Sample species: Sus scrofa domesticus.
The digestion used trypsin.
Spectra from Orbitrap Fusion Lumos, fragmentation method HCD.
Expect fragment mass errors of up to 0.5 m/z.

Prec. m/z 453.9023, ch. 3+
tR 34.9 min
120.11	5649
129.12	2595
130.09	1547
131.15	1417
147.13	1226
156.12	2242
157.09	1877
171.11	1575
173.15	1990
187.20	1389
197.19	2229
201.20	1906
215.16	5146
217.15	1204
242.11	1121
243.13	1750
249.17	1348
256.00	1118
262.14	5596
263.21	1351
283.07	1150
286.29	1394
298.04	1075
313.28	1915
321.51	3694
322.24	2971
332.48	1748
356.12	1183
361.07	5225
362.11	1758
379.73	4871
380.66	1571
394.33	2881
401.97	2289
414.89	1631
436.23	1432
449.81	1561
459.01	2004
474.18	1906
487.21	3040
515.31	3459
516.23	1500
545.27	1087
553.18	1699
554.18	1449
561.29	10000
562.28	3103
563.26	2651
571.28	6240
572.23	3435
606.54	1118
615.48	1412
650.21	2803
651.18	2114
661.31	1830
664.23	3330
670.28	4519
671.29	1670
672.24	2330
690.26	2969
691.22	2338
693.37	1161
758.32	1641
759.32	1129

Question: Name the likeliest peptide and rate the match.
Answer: FAHTNVESLVDK
Match confidence: 0.99

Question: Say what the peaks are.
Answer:
imm(F) 120.11
y1-H2O 129.12
y1 147.13
y2 262.14
b5^2+ 286.29
b3 356.12
y3 361.07
y3 M+1 362.11
y4 474.18
b5-H2O 553.18
y5 561.29
y5 M+1 562.28
y10^2+ or b5 571.28
b6 670.28
b6 M+1 671.29
y6 690.26

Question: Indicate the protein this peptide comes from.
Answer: Protein disulfide-isomerase (A0A4X1VB20), residues 356 to 367 (not unique: other genes encoding it, 8).

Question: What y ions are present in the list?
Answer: y1, y2, y3, y4, y5 and y6.

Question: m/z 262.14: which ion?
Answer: That peak, m/z 262.14, is y2: the last 2 residues (DK), charge 1+.